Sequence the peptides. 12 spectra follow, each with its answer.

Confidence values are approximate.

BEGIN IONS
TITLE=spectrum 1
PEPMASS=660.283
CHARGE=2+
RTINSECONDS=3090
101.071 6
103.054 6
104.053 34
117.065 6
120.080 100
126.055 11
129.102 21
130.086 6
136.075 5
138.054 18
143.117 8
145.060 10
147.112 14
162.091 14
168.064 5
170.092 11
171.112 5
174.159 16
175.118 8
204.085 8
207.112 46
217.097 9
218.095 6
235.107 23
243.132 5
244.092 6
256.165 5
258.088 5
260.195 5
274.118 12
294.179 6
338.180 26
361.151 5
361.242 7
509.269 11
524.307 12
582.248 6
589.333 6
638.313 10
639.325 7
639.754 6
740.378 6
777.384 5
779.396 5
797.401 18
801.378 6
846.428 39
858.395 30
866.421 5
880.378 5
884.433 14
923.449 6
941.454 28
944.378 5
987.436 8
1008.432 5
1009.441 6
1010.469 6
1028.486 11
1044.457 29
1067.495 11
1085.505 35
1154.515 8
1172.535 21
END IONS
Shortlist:
- GSMGEGYESQFK (0.99)
Modified residues: none; Elemental formula: C56H82N14O21S
Assigned peaks:
147.112 y1
294.179 y2
509.269 y4
638.313 y5
801.378 y6
858.395 y7
987.436 y8
1044.457 y9
145.060 b2
129.102 y1-18
130.086 y1-17
258.088 b3-18
117.065 a2
244.092 internal GEG
101.071 immonium Q
104.053 immonium M
120.080 immonium F
136.075 immonium Y

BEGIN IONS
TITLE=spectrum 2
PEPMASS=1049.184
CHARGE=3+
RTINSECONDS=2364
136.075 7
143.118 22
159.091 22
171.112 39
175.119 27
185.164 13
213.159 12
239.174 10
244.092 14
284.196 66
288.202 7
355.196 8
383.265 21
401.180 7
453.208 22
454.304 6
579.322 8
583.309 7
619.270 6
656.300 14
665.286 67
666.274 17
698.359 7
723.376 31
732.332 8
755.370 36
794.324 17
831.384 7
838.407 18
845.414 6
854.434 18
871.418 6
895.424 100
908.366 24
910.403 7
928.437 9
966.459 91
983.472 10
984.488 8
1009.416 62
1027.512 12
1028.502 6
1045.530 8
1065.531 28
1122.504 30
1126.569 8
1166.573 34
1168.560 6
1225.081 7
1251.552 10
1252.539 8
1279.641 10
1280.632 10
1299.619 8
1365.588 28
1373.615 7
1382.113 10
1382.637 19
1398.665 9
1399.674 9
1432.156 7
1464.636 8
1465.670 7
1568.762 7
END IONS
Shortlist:
- AVIVADEFGVITHSELVNEITNEPDYDR (0.99)
Modified residues: none; Elemental formula: C138H213N35O49
Assigned peaks:
175.119 y1
453.208 y3
665.286 y5
794.324 y6
908.366 y7
1009.416 y8
1122.504 y9
1251.552 y10
1365.588 y11
171.112 b2
284.196 b3
383.265 b4
454.304 b5
1373.615 y24-17^2+
143.118 a2
185.164 internal VI-28
213.159 internal VI
244.092 internal NE
136.075 immonium Y

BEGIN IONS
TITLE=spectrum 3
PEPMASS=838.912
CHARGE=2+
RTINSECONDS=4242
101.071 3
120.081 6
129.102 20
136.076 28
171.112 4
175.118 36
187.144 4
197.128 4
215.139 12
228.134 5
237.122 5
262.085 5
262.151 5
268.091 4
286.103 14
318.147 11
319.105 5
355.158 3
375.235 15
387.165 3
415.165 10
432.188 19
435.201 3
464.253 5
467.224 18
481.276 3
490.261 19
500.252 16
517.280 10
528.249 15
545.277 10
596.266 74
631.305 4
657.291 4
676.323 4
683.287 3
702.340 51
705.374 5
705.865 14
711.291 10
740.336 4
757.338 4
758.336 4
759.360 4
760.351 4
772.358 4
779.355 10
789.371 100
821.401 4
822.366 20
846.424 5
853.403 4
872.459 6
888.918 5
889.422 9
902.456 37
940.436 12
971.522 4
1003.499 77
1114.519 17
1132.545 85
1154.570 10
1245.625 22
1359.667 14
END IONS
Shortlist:
- LGM[Oxidation]NLETISPDDLSR (0.99)
Modified residues: oxidation on M3; Elemental formula: C69H117N19O27S
Assigned peaks:
175.118 y1
262.151 y2
375.235 y3
490.261 y4
702.340 y6
789.371 y7
902.456 y8
1003.499 y9
1132.545 y10
1245.625 y11
1359.667 y12
171.112 b2
318.147 b3
432.188 b4
545.277 b5
415.165 b4-17
481.276 b5-64
528.249 b5-17
657.291 b6-17
758.336 b7-17
517.280 a5
187.144 internal TI-28
197.128 internal TI-18
215.139 internal TI
228.134 internal NL
262.085 internal M[Oxidation]N
319.105 internal GM[Oxidation]N

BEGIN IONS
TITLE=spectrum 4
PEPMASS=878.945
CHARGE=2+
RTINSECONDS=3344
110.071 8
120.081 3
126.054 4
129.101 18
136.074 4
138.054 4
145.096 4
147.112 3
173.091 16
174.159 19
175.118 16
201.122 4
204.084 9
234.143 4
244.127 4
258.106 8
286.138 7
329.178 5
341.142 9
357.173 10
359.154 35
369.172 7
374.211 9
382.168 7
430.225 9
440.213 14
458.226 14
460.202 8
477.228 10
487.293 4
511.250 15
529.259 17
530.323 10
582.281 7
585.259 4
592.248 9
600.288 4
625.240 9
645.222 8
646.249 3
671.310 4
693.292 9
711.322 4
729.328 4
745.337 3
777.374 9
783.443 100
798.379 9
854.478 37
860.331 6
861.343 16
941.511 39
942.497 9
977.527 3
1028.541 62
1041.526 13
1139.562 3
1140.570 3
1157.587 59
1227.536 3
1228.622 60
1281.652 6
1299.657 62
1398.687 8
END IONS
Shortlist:
- TAADVAAESSAPAQLAQR (0.99)
Modified residues: none; Elemental formula: C72H121N23O28
Assigned peaks:
175.118 y1
374.211 y3
487.293 y4
783.443 y7
854.478 y8
941.511 y9
1028.541 y10
1157.587 y11
1228.622 y12
1299.657 y13
173.091 b2
244.127 b3
359.154 b4
458.226 b5
529.259 b6
1281.652 y13-18
341.142 b4-18
440.213 b5-18
511.250 b6-18
582.281 b7-18
711.322 b8-18
145.096 a2
430.225 a5
258.106 internal AAD
286.138 internal ADV
357.173 internal AADV

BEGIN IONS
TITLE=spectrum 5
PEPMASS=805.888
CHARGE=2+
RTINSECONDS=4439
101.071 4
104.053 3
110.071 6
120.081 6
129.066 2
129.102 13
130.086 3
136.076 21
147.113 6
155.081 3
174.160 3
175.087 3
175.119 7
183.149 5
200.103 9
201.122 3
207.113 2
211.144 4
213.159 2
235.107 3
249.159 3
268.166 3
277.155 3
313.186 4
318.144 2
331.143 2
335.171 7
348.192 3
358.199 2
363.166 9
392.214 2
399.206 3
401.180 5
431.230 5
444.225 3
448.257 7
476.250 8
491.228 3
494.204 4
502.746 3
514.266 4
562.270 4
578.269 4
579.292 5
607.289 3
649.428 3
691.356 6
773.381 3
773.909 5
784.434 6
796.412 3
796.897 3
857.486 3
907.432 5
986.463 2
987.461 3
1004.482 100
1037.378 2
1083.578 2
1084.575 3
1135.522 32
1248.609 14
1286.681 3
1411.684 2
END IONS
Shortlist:
- GAAYLMPSELSGGMAR (0.99)
Modified residues: none; Elemental formula: C68H111N19O22S2
Assigned peaks:
175.119 y1
578.269 y6
691.356 y7
907.432 y9
1004.482 y10
502.746 y10^2+
1135.522 y11
1248.609 y12
129.066 b2
200.103 b3
363.166 b4
476.250 b5
607.289 b6
986.463 y10-18
987.461 y10-17
101.071 a2
335.171 a4
448.257 a5
579.292 a6
201.122 internal LS
207.113 internal AY-28
235.107 internal AY
249.159 internal YL-28
277.155 internal YL
348.192 internal AYL
104.053 immonium M
136.076 immonium Y

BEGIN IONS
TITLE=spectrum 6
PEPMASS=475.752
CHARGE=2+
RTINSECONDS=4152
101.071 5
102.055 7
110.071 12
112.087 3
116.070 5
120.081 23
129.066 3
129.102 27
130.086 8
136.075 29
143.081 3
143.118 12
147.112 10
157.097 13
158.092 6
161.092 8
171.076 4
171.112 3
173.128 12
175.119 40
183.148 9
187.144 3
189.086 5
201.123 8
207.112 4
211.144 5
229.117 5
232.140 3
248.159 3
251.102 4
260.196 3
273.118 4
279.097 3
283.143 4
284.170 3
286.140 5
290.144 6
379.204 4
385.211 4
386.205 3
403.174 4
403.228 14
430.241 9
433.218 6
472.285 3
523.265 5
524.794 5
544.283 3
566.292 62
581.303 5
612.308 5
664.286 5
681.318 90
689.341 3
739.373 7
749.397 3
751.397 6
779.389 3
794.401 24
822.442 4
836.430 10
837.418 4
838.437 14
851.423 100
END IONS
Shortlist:
- VGIDYLDR (0.99)
Modified residues: none; Elemental formula: C42H67N11O14
Assigned peaks:
175.119 y1
290.144 y2
403.228 y3
566.292 y4
681.318 y5
794.401 y6
851.423 y7
157.097 b2
385.211 b4
158.092 y1-17
273.118 y2-17
386.205 y3-17
664.286 y5-17
129.102 a2
143.118 internal GI-28
171.112 internal GI
201.123 internal ID-28
229.117 internal ID
251.102 internal DY-28
279.097 internal DY
286.140 internal GID
112.087 immonium R-17
136.075 immonium Y

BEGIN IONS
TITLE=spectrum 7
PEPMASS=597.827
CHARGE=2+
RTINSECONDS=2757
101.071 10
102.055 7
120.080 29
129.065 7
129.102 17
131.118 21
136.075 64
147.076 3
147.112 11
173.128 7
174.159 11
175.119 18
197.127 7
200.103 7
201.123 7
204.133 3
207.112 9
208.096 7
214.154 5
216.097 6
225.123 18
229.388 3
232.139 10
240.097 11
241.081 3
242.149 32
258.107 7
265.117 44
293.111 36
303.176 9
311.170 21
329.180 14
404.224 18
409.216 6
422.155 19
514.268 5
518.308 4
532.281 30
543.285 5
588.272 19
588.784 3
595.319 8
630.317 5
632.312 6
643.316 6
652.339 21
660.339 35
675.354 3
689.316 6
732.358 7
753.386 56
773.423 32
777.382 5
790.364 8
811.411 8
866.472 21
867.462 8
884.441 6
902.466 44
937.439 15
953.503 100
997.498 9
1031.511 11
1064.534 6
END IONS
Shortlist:
- IQSITGSVAYR (0.99)
Modified residues: none; Elemental formula: C52H87N15O17
Assigned peaks:
175.119 y1
409.216 y3
595.319 y5
652.339 y6
753.386 y7
866.472 y8
953.503 y9
242.149 b2
329.180 b3
1064.534 y10-17
532.281 y10-18^2+
225.123 b2-17
311.170 b3-18
214.154 a2
173.128 internal SI-28
201.123 internal SI
216.097 internal QS
101.071 immonium Q
136.075 immonium Y

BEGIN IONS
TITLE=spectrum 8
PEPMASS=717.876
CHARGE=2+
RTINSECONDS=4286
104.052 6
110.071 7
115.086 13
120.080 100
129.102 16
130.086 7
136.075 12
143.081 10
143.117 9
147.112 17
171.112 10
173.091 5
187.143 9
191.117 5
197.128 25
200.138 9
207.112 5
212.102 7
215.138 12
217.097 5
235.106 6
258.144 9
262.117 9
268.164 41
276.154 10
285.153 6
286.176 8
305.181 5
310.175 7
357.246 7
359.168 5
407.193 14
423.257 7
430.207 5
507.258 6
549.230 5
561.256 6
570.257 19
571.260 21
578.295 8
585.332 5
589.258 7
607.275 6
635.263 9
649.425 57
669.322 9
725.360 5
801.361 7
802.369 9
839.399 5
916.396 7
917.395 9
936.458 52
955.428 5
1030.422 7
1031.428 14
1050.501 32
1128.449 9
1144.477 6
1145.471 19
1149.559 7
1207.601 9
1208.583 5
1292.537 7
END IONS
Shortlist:
- LTAVNPNFAMASAK (0.99)
Modified residues: none; Elemental formula: C63H103N17O19S
Assigned peaks:
147.112 y1
305.181 y3
507.258 y5
578.295 y6
725.360 y7
839.399 y8
936.458 y9
1050.501 y10
1149.559 y11
215.138 b2
286.176 b3
129.102 y1-18
130.086 y1-17
200.138 y2-18
197.128 b2-18
268.164 b3-18
187.143 a2
143.117 internal AV-28
171.112 internal AV
173.091 internal TA
212.102 internal NP
262.117 internal NF
285.153 internal AVN
359.168 internal PNF
430.207 internal PNFA
104.052 immonium M
120.080 immonium F

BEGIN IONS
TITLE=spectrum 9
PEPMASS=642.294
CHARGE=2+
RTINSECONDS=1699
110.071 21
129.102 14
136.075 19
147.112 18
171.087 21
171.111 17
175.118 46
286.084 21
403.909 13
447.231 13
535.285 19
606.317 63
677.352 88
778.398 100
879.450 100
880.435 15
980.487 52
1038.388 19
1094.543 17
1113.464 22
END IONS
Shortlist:
- [Acetyl]-M[Oxidation]NTTTAATSTAR (0.90)
Modified residues: acetylation on the N-terminus and oxidation on M1; Elemental formula: C49H86N16O22S
Assigned peaks:
175.118 y1
535.285 y5
606.317 y6
677.352 y7
778.398 y8
879.450 y9
980.487 y10
1094.543 y11
286.084 b2-18

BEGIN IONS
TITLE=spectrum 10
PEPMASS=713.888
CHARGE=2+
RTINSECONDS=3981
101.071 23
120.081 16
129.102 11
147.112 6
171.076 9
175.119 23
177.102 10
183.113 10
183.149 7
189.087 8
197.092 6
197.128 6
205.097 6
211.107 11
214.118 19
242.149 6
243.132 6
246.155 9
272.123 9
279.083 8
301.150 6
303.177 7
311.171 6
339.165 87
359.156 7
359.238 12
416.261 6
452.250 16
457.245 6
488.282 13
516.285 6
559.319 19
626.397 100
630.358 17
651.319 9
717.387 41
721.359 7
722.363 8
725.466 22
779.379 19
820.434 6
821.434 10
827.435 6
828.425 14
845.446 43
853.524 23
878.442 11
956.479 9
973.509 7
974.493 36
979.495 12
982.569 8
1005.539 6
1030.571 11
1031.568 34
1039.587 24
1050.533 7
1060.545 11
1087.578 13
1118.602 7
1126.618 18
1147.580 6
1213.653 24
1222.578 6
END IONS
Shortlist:
- VNSSGEQVPLLQR (0.99)
Modified residues: none; Elemental formula: C60H103N19O21
Assigned peaks:
175.119 y1
303.177 y2
416.261 y3
626.397 y5
725.466 y6
853.524 y7
982.569 y8
1039.587 y9
1126.618 y10
1213.653 y11
214.118 b2
301.150 b3
197.092 b2-17
101.071 immonium Q

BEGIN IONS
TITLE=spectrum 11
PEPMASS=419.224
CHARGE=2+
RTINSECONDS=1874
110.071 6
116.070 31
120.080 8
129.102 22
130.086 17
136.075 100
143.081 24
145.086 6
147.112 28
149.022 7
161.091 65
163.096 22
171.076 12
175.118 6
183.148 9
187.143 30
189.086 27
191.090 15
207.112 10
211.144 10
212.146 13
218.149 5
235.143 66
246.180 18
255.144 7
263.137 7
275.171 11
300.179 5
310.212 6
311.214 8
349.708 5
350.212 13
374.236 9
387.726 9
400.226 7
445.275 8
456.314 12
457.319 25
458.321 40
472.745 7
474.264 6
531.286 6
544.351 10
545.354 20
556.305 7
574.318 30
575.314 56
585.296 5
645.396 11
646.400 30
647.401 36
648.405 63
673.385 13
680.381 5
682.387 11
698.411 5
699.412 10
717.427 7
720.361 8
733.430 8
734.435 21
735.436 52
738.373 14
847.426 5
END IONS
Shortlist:
- VYTTTPR (0.90)
Modified residues: none; Elemental formula: C37H60N10O12
Assigned peaks:
175.118 y1
474.264 y4
575.314 y5
738.373 y6
263.137 b2
255.144 y2-17
720.361 y6-18
235.143 a2
136.075 immonium Y

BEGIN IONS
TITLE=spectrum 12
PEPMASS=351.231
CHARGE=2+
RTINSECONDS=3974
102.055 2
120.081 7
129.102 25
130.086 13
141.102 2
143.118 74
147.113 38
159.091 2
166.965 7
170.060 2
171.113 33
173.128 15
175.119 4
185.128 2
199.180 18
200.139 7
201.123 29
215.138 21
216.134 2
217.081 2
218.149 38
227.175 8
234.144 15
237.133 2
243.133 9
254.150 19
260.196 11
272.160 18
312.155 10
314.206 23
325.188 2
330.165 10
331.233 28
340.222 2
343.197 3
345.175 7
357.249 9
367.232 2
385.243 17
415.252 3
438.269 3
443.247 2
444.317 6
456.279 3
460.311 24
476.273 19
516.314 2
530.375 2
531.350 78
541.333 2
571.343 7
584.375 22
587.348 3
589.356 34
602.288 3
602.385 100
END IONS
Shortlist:
- VASLLAK (0.99)
Modified residues: none; Elemental formula: C32H60N8O9
Assigned peaks:
147.113 y1
218.149 y2
331.233 y3
444.317 y4
531.350 y5
602.385 y6
171.113 b2
129.102 y1-18
130.086 y1-17
200.139 y2-18
201.123 y2-17
314.206 y3-17
584.375 y6-18
143.118 a2
185.128 internal LA
199.180 internal LL-28
227.175 internal LL
254.150 internal ASL-18
272.160 internal ASL
385.243 internal ASLL

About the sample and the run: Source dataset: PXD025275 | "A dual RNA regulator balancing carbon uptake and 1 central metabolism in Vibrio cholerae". The biological source of the sample is Vibrio cholerae O1 biovar El Tor str. N16961. Anti-FLAG co-immunoprecipitation from mid-log LB cultures; SP3 cleanup, reduction, alkylation, trypsin digestion; nanoLC on Acclaim PepMap C18 (50 cm) coupled to Q Exactive Plus; Proteome Discoverer SequestHT search. The sample: material: cell lysate immunoprecipitate; genotype: wild type with empty vector control; treatment: anti-FLAG pull-down; medium: LB; time: mid-log phase. The digestion used trypsin. Which instrument and fragmentation? Q Exactive Plus and HCD.